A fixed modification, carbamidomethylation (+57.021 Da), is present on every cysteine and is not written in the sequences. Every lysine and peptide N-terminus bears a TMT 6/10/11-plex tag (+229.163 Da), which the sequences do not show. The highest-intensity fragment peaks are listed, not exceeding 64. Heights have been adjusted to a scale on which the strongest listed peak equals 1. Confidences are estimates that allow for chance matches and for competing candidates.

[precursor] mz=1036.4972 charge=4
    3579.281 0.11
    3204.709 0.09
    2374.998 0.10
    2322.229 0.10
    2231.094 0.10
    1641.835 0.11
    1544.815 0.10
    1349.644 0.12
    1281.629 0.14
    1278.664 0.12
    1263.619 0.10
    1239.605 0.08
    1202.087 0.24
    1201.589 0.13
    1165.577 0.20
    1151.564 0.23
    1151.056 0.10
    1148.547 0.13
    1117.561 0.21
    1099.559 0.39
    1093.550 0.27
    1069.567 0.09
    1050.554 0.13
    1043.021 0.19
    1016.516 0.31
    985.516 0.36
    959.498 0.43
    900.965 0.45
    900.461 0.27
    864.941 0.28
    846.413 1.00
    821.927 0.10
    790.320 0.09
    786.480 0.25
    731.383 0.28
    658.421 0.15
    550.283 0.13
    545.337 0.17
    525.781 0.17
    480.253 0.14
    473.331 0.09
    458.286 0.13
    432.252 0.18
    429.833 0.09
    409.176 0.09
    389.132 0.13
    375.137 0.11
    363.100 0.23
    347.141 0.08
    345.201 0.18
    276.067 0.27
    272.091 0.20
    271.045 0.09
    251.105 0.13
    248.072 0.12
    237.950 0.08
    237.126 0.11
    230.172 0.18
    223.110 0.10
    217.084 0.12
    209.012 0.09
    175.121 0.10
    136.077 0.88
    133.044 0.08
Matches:
1. DLGTDDLGTYSCDVTDTDGIASSYLIDEEEMKR (confidence 99%)
Modified residues: only the fixed ones | Mass error: +8.7 ppm | Share of listed intensity explained: 75% | Measured neutral mass: 4141.960 Da
Peak annotations: 133.044: imm C(cam), 136.077: imm Y, 175.121: y1, 217.084: internal TD, 223.110: internal YS-CO, 230.172: tag ion, 248.072: internal SC, 251.105: internal YS, 276.067: internal CD, 345.201: b1, 363.100: internal SCD, 375.137: internal CDV, 389.132: internal GTDD, 409.176: internal GTYS, 458.286: b2, 525.781: y6++, 731.383: b5, 846.413: b6, 864.941: y12++, 900.461: y13++, 900.965: y13++ isotope, 959.498: b7, 985.516: y15++, 1016.516: b8, 1043.021: y16++, 1050.554: y6, 1093.550: y17++, 1099.559: b9-H2O, 1117.561: b9, 1148.547: y7-NH3, 1151.056: y18++, 1151.564: y18++ isotope, 1165.577: y7, 1201.589: y19++, 1202.087: y19++ isotope, 1278.664: y8, 1349.644: b11-H2O, 1641.835: y11

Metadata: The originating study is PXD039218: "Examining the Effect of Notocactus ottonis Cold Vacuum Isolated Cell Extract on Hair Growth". Conditions of this sample: organism: Mus musculus; material: skin; treatment: vehicle (propylene glycol, ethanol, water); time: 1 week; fraction: 4. Protease used: trypsin. The peptide ions were fragmented by HCD; the mass spectrometer was Q Exactive.